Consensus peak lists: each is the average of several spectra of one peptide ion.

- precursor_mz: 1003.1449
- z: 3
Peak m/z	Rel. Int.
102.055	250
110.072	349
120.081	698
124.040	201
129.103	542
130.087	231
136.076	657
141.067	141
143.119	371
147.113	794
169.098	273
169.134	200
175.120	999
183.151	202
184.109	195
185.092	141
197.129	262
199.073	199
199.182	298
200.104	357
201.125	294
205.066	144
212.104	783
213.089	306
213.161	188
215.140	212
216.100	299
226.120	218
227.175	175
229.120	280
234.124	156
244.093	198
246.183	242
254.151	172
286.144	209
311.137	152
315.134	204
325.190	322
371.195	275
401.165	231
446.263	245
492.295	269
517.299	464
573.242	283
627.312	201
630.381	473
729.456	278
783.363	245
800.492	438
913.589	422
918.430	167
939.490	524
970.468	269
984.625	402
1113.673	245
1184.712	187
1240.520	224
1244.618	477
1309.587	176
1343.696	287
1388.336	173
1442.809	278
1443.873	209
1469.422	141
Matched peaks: y1 (147.113), imm Y (136.076), y1-18 (129.103), y6 (630.381), y5 (517.299), y8 (800.492), y9 (913.589), y10 (984.625), b6-18 (573.242), y7 (729.456), y15 (1442.809), int. AEAV (371.195), imm E (102.055), y4 (446.263), y11 (1113.673), y2 (246.183), int. VGDE (401.165), y1-17 (130.087), b13 (1240.520), int. N(+0.98)LG (286.144), int. NAE (315.134), int. EGG (244.093), y12 (1184.712), b2 (205.066), b2-64 (141.067)
Best hit: GM(+15.99)N(+0.98)TAVGDEGGYAPN(+0.98)LGSNAEALAVIAEAVK [80%]; else GM(+15.99)N(+0.98)TAVGDEGGYAPNLGSN(+0.98)AEALAVIAEAVK [10%]
The site of the modification is ambiguous.
Protein match: Enolase (eno, P0A6P9) | Residues: 201-231

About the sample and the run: The analysed material came from Escherichia coli. Dissociation method: HCD.